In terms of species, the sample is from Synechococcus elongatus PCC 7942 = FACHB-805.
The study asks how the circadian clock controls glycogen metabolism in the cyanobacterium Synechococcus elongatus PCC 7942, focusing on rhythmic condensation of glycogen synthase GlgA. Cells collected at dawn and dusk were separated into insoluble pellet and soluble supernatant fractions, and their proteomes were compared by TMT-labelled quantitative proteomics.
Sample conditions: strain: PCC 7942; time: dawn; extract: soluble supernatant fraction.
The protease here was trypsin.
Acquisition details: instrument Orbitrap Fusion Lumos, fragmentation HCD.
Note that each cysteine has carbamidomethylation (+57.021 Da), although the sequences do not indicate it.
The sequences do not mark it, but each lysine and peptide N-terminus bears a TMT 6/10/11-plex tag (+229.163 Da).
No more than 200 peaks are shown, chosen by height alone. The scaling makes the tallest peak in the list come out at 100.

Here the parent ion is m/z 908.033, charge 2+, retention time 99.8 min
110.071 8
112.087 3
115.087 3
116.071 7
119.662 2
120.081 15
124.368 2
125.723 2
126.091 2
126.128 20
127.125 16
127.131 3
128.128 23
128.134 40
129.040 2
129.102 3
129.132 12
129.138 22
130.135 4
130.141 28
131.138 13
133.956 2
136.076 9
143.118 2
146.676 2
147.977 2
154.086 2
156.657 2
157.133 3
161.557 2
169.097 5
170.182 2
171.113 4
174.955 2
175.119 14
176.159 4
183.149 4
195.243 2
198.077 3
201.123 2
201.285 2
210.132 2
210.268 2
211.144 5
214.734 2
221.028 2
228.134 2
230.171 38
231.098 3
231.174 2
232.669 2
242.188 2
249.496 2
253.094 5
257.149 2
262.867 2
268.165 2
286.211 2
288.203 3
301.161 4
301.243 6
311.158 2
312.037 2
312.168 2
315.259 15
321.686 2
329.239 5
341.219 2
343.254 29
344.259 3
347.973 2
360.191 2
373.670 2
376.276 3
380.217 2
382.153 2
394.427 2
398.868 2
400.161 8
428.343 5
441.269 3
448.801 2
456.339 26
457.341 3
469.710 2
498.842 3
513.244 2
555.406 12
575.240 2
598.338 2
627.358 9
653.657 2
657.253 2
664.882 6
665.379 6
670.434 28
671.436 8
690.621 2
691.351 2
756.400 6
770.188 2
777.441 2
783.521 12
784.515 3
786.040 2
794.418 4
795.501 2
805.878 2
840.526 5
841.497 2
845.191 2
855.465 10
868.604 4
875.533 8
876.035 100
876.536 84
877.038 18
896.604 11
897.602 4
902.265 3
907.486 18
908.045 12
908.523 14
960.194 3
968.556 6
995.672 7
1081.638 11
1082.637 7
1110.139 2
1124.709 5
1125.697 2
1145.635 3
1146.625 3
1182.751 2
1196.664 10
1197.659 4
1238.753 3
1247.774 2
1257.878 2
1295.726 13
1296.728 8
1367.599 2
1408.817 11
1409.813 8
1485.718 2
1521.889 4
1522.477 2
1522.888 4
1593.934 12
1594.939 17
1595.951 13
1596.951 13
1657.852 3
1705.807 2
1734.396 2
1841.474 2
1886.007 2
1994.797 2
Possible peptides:
#1 LIVDLIVEGGLAAM[+15.9949]R | 0.99
Matched intensity: 67%
Cleavages seen: 10 of 14
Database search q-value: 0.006
Labelled peaks:
112.087: imm R-NH3
126.128: reporter
127.125: reporter
127.131: reporter
128.128: reporter
128.134: reporter
129.132: reporter
129.138: reporter
130.135: reporter
130.141: reporter
131.138: reporter
175.119: y1
228.134: int. GGL
230.171: intact tag
231.174: intact tag 13C
315.259: a1
343.254: b1
344.259: b1 13C
428.343: a2
441.269: int. IVDL
456.339: b2
457.341: b2 13C
555.406: b3
627.358: y7-CH4SO
670.434: b4
671.436: b4 13C
691.351: y7
756.400: y8-CH4SO
783.521: b5
784.515: b5 13C
855.465: y9-CH4SO
868.604: a6
876.035: p-CH4SO^2
876.536: p-CH4SO^2 13C
877.038: p-CH4SO^2 13C2
896.604: b6
897.602: b6 13C
908.045: p^2
968.556: y10-CH4SO
995.672: b7
1081.638: y11-CH4SO
1082.637: y11-CH4SO 13C
1124.709: b8
1125.697: b8 13C
1145.635: y11
1146.625: y11 13C
1196.664: y12-CH4SO
1197.659: y12-CH4SO 13C
1238.753: b10
1295.726: y13-CH4SO
1296.728: y13-CH4SO 13C
1408.817: y14-CH4SO
1409.813: y14-CH4SO 13C